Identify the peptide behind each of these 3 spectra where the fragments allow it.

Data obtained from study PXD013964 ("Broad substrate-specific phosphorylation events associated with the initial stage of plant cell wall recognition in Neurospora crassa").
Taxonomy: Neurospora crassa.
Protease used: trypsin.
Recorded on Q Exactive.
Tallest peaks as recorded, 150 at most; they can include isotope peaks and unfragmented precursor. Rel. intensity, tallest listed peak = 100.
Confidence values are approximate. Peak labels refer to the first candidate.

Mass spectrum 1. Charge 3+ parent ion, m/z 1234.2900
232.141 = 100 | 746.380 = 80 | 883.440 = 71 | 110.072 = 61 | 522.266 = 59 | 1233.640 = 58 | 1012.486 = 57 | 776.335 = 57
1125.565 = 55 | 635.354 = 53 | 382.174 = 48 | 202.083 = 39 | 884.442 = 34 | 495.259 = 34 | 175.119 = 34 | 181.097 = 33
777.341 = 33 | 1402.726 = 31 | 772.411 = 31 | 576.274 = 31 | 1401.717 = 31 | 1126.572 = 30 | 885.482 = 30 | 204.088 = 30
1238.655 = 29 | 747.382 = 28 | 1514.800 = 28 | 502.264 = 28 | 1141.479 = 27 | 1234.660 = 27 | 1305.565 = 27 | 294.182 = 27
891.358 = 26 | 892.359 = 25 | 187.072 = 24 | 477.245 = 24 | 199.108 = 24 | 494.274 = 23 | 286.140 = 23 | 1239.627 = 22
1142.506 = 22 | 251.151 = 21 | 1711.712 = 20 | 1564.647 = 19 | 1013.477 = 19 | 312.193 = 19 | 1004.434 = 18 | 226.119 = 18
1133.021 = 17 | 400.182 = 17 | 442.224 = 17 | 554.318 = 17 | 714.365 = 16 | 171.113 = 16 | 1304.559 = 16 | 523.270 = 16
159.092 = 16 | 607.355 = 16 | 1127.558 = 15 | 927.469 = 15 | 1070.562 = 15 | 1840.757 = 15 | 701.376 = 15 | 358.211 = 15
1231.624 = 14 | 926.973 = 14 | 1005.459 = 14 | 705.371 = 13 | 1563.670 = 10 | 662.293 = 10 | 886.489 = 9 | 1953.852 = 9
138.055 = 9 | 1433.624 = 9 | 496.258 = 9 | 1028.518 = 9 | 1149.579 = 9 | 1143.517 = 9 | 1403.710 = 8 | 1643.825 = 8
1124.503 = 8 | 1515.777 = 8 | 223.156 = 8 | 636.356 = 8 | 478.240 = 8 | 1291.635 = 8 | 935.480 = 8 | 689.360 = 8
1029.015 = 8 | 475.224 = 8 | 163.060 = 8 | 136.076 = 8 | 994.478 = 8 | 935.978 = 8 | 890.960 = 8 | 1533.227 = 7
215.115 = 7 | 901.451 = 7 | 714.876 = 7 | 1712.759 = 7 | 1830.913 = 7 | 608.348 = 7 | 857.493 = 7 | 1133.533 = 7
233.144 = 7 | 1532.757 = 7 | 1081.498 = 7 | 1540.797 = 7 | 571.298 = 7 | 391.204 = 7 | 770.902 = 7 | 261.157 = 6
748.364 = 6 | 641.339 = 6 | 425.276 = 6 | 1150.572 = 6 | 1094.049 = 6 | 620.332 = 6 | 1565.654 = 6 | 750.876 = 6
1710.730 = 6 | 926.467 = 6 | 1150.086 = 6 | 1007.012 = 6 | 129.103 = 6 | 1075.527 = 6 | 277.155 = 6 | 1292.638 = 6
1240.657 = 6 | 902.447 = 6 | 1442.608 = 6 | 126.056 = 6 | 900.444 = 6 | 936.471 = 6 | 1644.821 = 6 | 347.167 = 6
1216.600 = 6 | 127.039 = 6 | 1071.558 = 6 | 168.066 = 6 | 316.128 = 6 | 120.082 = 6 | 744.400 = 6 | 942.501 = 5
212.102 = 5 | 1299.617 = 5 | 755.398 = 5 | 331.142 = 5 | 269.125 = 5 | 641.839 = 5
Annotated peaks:
* 175.12 = y1
* 232.14 = y2
* 347.17 = y3
* 475.22 = y4
* 576.27 = y5
* 689.36 = y6
* 746.38 = y7
* 883.44 = y8
* 442.22 = y8^2+
* 1012.49 = y9
* 1125.57 = y10
* 1238.66 = y11
* 1401.72 = y12
* 1514.80 = y13
* 1643.83 = y14
* 994.48 = y17^2+
* 1532.76 = y28^2+
* 187.07 = b2
* 286.14 = b3
* 522.27 = b5
* 635.35 = b6
* 772.41 = b7
* 885.48 = b8
* 942.50 = b9
* 1070.56 = b10
* 571.30 = b11^2+
* 714.37 = b14^2+
* 1540.80 = b15
* 770.90 = b15^2+
* 935.48 = b19^2+
* 1028.52 = b20^2+
* 1149.58 = b22^2+
* 215.12 = y2-NH3
* 1127.56 = y20-H2O^2+
* 641.34 = b13-H2O^2+
* 705.37 = b14-H2O^2+
* 890.96 = b18-H2O^2+
* 926.47 = b19-H2O^2+
* 926.97 = b19-NH3^2+
* 494.27 = a5
* 607.36 = a6
* 171.11 = internal LG
* 202.08 = internal NS
* 223.16 = internal HI-CO
* 251.15 = internal HI
* 277.16 = internal LY
* 316.13 = internal WE
* 110.07 = immonium H
* 136.08 = immonium Y
* 159.09 = immonium W
* 233.14 = y2 isotope
* 523.27 = b5 isotope
* 636.36 = b6 isotope
* 641.84 = b13-H2O^2+ isotope
* 747.38 = y7 isotope
* 884.44 = y8 isotope
* 886.49 = b8 isotope
* 927.47 = b19-NH3^2+ isotope
* 935.98 = b19^2+ isotope
* 1029.02 = b20^2+ isotope
* 1071.56 = b10 isotope
* 1126.57 = y10 isotope
* 1150.09 = b22^2+ isotope
* 1402.73 = y12 isotope
* 1644.82 = y14 isotope
Likeliest peptide: GEVVHIHLGQAGTQLGNSAWELYLLEHGLTQDGR via the M+2 peak
How sure: 99%
Other candidates: none close
Modifications: none; Elemental formula: C163H252N48O51; Theoretical neutral mass: 3697.8601 Da; Bond coverage: 27 of 33; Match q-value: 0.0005; Protein match: Tubulin alpha-A chain (tba-1, P38668); Species: Neurospora crassa

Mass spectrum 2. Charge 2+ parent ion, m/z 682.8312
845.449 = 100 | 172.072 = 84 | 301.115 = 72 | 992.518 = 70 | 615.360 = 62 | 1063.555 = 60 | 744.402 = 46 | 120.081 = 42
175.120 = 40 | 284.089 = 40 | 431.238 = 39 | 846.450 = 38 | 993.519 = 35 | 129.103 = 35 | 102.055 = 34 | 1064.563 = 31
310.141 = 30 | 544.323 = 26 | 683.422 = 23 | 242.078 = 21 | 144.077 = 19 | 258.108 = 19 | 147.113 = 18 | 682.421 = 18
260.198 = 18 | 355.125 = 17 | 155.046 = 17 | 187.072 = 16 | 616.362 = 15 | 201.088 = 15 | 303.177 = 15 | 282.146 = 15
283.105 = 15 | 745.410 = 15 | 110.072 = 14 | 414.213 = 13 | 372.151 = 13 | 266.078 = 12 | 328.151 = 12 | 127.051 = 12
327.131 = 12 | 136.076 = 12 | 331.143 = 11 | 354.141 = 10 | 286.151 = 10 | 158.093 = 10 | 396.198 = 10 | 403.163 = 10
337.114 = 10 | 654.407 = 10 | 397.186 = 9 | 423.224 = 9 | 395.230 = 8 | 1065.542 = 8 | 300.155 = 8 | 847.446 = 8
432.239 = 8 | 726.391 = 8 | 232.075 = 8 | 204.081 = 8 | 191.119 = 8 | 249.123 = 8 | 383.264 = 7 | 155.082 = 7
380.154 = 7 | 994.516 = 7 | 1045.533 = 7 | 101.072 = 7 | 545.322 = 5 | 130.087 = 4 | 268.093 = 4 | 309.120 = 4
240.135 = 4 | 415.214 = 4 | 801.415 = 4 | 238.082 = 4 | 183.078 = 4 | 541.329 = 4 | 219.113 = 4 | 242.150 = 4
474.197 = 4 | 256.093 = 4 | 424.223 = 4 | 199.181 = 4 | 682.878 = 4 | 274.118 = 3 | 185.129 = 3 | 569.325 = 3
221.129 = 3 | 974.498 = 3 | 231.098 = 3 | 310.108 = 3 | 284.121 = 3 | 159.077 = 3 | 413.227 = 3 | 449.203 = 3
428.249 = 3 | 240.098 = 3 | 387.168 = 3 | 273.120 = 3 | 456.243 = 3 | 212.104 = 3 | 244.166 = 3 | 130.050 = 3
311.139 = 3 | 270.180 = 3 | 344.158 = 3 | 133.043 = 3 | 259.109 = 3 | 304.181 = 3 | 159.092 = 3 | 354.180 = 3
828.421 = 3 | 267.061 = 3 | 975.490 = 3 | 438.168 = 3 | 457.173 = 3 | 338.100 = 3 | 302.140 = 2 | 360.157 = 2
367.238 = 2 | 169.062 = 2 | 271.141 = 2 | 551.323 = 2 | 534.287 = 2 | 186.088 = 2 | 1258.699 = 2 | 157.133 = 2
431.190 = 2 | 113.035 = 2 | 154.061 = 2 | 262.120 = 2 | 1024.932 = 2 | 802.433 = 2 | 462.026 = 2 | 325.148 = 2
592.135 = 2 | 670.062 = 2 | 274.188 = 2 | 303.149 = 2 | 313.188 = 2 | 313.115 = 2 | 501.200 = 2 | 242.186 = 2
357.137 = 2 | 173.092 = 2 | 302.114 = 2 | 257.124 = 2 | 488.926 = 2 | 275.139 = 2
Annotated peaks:
* 175.12 = y1
* 303.18 = y2
* 431.24 = y3
* 544.32 = y4
* 615.36 = y5
* 744.40 = y6
* 845.45 = y7
* 423.22 = y7^2+
* 992.52 = y8
* 1063.56 = y9
* 172.07 = b2
* 301.12 = b3
* 372.15 = b4
* 158.09 = y1-NH3
* 286.15 = y2-NH3
* 413.23 = y3-H2O
* 414.21 = y3-NH3
* 726.39 = y6-H2O
* 828.42 = y7-NH3
* 974.50 = y8-H2O
* 1045.53 = y9-H2O
* 154.06 = b2-H2O
* 155.05 = b2-NH3
* 283.11 = b3-H2O
* 284.09 = b3-NH3
* 354.14 = b4-H2O
* 355.13 = b4-NH3
* 144.08 = a2
* 273.12 = a3
* 344.16 = a4
* 157.13 = internal AI-CO
* 159.08 = internal GE-CO
* 169.06 = internal GE-H2O
* 173.09 = internal EA-CO
* 183.08 = internal EA-H2O
* 185.13 = internal AI
* 187.07 = internal GE
* 191.12 = internal AF-CO
* 201.09 = internal EA
* 219.11 = internal AF
* 221.13 = internal FT-CO
* 231.10 = internal TE
* 240.10 = internal GEA-H2O
* 242.15 = internal IQ
* 249.12 = internal FT
* 257.12 = internal QQ
* 258.11 = internal GEA
* 313.19 = internal AIQ
* 449.20 = internal EAFT
* 101.07 = immonium Q
* 102.06 = immonium E
* 120.08 = immonium F
* 259.11 = internal GEA isotope
* 304.18 = y2 isotope
* 415.21 = y3-NH3 isotope
* 432.24 = y3 isotope
* 545.32 = y4 isotope
* 616.36 = y5 isotope
* 745.41 = y6 isotope
* 846.45 = y7 isotope
* 847.45 = y7 2nd isotope
* 993.52 = y8 isotope
* 994.52 = y8 2nd isotope
* 1064.56 = y9 isotope
Likeliest peptide: NGEAFTEAIQQR via the M+1 peak
How sure: 99%
Other candidates: none close
Modifications: none; Elemental formula: C57H90N18O21; Theoretical neutral mass: 1362.6528 Da; Bond coverage: 10 of 11; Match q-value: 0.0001; Protein match: Large ribosomal subunit protein uL24m (mrpl40, Q7RXU7); Species: Neurospora crassa

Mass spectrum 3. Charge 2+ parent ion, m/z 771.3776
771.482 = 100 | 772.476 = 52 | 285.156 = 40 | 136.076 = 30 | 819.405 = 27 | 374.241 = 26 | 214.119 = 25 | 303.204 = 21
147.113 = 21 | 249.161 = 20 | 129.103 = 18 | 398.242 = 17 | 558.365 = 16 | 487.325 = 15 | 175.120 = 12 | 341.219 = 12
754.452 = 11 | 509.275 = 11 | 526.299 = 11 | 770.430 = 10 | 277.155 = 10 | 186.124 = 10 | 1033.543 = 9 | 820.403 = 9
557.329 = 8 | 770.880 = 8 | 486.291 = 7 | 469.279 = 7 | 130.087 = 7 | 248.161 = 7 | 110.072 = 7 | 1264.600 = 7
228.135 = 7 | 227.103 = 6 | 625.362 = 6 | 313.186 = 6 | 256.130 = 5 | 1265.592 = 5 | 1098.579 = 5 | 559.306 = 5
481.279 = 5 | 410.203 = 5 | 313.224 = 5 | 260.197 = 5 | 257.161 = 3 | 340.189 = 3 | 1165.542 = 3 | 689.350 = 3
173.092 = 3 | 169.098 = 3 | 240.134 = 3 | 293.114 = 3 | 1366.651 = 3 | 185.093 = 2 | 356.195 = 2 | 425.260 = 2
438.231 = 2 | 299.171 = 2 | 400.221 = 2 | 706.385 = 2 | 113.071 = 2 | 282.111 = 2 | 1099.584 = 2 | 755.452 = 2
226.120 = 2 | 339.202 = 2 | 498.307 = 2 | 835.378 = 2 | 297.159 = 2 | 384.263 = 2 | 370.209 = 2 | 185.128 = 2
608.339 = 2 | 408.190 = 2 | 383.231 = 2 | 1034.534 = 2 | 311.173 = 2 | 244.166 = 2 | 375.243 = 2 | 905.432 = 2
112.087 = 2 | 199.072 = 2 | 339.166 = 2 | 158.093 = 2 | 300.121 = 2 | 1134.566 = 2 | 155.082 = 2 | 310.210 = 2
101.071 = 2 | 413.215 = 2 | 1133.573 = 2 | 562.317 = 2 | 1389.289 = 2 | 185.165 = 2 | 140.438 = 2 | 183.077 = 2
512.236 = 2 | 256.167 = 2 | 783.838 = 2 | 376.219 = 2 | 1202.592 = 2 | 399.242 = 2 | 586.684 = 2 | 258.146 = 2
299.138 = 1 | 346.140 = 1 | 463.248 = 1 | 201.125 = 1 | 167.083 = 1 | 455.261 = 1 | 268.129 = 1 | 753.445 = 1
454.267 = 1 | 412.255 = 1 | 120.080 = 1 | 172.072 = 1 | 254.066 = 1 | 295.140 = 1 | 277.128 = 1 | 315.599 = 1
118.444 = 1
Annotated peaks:
* 147.11 = y1
* 248.16 = y2
* 408.19 = y3
* 835.38 = y7
* 1165.54 = y10
* 1264.60 = y11
* 689.35 = y12^2+
* 277.16 = b2
* 376.22 = b3
* 463.25 = b4
* 706.39 = b6
* 1133.57 = b10
* 129.10 = y1-H2O
* 130.09 = y1-NH3
* 249.16 = a2
* 770.88 = precursor^2+
* 101.07 = immonium Q
* 112.09 = immonium R-NH3
* 136.08 = immonium Y
Likeliest peptide: YLVSSRPMQAC[Carbamidomethyl]TK via the M+1 peak
How sure: 70%
Other candidates: none close